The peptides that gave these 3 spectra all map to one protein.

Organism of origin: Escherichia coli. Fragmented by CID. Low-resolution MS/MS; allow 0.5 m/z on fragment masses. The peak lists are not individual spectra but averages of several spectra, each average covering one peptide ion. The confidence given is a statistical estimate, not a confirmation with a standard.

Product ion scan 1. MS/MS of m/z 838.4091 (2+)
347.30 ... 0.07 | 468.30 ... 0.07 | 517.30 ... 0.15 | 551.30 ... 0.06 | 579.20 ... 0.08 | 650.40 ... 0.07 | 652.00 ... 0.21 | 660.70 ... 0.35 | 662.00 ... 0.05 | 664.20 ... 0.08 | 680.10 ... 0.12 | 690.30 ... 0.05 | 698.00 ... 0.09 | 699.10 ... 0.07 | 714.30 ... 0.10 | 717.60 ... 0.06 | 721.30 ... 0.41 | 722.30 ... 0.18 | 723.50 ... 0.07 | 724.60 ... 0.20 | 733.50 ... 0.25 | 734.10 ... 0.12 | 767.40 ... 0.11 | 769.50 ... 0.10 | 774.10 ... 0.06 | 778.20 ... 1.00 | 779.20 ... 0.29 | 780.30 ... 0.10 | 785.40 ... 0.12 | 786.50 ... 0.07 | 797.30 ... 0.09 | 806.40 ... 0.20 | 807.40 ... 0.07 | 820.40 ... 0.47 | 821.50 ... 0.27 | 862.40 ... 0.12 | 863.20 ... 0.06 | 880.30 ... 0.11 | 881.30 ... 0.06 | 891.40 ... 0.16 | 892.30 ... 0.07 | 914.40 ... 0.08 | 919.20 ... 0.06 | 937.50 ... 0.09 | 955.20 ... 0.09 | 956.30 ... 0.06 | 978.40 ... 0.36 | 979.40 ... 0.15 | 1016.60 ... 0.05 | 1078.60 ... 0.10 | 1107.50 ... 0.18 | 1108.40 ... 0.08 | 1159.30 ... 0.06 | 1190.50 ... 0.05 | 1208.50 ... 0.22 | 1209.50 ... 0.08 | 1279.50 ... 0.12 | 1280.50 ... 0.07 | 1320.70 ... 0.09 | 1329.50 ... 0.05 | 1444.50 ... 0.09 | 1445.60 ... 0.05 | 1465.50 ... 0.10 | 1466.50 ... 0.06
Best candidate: PIWATESIGGM[+15.9949]GLDGR
How sure: 99%
Labelled peaks: 778.20 [y8] | 721.30 [y7] | 978.40 [y10] | 779.20 [y8 M+1] | 733.50 [y14^2+] | 1208.50 [y12] | 1107.50 [y11] | 722.30 [y7 M+1] | 891.40 [y9] | 979.40 [y10 M+1] | 517.30 [y5] | 1279.50 [y13] | 785.40 [b7] | 767.40 [b7-18] | 1465.50 [y14] | 1444.50 [b14] | 937.50 [b9-18] | 1209.50 [y12 M+1] | 664.20 [y6] | 1108.40 [y11 M+1] | 892.30 [y9 M+1] | 1280.50 [y13 M+1] | 468.30 [b4] | 786.50 [b7 M+1] | 347.30 [y3] | 1466.50 [y14 M+1] | 551.30 [b5-18] | 1329.50 [b13] | 1445.60 [b14 M+1] | 1190.50 [y12-18]

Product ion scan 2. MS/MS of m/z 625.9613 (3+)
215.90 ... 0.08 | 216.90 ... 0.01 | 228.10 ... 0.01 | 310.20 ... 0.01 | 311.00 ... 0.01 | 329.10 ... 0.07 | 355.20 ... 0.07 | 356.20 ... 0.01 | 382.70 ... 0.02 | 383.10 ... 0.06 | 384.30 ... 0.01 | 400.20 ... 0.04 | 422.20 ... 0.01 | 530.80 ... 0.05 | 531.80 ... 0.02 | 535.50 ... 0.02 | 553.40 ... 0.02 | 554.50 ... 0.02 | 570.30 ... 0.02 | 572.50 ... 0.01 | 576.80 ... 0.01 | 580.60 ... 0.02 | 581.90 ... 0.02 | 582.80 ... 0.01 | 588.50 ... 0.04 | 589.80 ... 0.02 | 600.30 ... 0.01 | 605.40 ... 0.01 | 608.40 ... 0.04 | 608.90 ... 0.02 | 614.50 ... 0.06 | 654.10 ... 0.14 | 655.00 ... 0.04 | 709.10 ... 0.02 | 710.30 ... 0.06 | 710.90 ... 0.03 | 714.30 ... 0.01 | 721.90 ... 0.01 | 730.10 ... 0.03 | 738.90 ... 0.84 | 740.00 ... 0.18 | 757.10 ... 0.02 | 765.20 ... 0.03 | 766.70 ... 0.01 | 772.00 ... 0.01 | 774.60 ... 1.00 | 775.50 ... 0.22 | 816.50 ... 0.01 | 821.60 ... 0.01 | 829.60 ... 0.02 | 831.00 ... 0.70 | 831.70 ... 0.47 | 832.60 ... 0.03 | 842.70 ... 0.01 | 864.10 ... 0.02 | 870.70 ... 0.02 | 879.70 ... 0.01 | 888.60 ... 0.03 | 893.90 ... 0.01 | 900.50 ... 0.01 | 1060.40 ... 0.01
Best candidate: TNLAGLMDGYFHHEASI
How sure: 99%
Labelled peaks: 774.60 [y14^2+] | 738.90 [y13^2+] | 831.00 [y15^2+] | 654.10 [y11^2+] | 215.90 [b2] | 329.10 [b3] | 710.30 [y12^2+] | 383.10 [b4-17] | 530.80 [y9^2+] | 588.50 [y10^2+] | 400.20 [b4] | 554.50 [y15^3+] | 829.60 [b15^2+] | 384.30 [b4-17 M+1]

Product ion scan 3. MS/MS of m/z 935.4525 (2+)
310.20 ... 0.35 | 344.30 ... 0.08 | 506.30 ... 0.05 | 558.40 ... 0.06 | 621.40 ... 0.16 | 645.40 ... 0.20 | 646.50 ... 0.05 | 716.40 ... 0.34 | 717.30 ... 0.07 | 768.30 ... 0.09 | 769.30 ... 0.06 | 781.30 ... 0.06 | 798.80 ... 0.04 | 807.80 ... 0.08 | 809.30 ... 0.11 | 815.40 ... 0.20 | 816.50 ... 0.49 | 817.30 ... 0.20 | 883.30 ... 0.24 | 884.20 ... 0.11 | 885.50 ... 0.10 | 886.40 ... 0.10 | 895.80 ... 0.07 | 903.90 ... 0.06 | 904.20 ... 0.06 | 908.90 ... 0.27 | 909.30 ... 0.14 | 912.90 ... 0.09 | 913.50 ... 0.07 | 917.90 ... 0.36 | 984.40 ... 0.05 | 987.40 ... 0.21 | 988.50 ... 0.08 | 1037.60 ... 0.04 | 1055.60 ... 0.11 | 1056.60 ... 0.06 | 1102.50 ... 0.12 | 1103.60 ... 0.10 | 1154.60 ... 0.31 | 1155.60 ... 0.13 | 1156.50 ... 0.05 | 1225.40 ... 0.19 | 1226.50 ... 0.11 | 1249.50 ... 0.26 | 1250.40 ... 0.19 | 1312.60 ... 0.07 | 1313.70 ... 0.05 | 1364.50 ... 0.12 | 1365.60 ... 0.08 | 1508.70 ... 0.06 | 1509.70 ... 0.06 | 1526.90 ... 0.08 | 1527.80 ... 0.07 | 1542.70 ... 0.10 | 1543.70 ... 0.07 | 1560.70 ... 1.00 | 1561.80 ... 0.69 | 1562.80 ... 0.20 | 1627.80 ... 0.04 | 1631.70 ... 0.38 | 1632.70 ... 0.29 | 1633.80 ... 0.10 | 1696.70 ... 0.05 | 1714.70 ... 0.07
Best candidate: THAPVDFDTAVASTITSH
How sure: 99%
Labelled peaks: 1560.70 [y15] | 1561.80 [y15 M+1] | 816.50 [y16^2+] | 1631.70 [y16] | 310.20 [b3] | 716.40 [y7] | 1154.60 [b11] | 1632.70 [y16 M+1] | 1249.50 [y12] | 883.30 [b8] | 987.40 [y10] | 815.40 [y8] | 645.40 [y6] | 1250.40 [y12 M+1] | 1225.40 [b12] | 621.40 [b6] | 1155.60 [b11 M+1] | 1364.50 [y13] | 1102.50 [y11] | 1226.50 [b12 M+1] | 884.20 [b8 M+1] | 1055.60 [b10] | 1542.70 [y15-18] | 886.40 [y9] | 1103.60 [y11 M+1] | 768.30 [b7] | 344.30 [y3] | 988.50 [y10 M+1] | 1365.60 [y13 M+1] | 1526.90 [b15] | 717.30 [y7 M+1] | 1312.60 [b13] | 1543.70 [y15-18 M+1] | 1714.70 [b17] | 1527.80 [b15 M+1] | 1509.70 [b15-17] | 558.40 [y5] | 1508.70 [b15-18] | 769.30 [b7 M+1] | 1056.60 [b10 M+1] | 1696.70 [b17-18] | 506.30 [b5] | 646.50 [y6 M+1] | 984.40 [b9] | 1313.70 [b13 M+1] | 1037.60 [b10-18] | 1627.80 [b16]

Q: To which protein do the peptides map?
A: Formate acetyltransferase 1 (pflB, P09373).

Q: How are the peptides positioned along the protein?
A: THAPVDFDTAVASTITSH (68-85), PIWATESIGGMGLDGR (332-347), TNLAGLMDGYFHHEASI (684-700).

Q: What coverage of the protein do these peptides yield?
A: 51 of 760 residues (7%).